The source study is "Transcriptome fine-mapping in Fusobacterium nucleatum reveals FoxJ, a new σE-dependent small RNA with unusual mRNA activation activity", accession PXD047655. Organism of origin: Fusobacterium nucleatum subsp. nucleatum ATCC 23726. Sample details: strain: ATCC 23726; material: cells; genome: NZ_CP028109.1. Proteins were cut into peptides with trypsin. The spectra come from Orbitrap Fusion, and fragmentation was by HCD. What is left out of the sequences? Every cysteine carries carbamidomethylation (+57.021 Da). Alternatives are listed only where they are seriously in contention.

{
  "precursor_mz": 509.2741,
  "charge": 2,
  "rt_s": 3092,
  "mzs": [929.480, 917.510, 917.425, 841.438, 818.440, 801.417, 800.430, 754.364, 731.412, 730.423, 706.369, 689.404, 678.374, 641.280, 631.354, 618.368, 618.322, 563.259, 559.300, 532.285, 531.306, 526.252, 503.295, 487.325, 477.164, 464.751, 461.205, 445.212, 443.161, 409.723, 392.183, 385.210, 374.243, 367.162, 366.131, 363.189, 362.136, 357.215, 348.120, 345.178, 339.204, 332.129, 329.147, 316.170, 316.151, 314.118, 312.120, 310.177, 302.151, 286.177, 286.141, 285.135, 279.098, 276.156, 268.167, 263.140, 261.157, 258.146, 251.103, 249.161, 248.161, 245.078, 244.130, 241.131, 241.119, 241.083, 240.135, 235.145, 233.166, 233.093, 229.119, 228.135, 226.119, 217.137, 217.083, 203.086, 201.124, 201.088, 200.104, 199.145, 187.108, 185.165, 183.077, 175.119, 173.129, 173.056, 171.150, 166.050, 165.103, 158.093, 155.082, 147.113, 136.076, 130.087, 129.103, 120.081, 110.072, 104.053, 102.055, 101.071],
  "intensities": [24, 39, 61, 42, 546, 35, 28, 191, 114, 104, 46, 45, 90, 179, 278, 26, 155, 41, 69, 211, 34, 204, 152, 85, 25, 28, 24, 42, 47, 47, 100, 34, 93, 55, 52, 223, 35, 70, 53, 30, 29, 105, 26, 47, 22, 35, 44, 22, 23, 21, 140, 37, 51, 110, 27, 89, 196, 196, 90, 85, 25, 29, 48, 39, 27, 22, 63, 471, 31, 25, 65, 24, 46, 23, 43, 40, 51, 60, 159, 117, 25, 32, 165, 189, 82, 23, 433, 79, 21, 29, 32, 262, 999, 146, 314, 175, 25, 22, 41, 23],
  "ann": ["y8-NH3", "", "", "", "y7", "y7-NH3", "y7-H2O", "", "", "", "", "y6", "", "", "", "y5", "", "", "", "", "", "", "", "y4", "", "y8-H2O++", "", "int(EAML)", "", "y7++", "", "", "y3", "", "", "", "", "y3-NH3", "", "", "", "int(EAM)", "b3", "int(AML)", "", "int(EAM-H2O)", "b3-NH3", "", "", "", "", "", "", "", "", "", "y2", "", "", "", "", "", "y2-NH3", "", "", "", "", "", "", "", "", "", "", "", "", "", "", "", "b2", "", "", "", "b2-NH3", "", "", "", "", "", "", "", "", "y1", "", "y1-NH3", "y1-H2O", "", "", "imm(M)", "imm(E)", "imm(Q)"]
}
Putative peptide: AQEAMLLNK, confident, 99%
Modified residues: none
Monoisotopic mass: 1016.5325 Da
Error: +1.2 ppm
Explained intensity: 28%
Protein match: peptidylprolyl isomerase (HMPREF0397_0661, D5RBS6)
Protein positions: 42-50
Protein's organism: Fusobacterium nucleatum
Observed mass: 1016.534 Da
Residues the ladder does not order: A1-Q2
Likely interfering peptide: VYIDYSEK (2+), giving 263.140 -> b2; 276.156 -> y2; 363.189 -> y3; 526.252 -> y4; 641.280 -> y5; 754.364 -> y6; 917.425 -> y7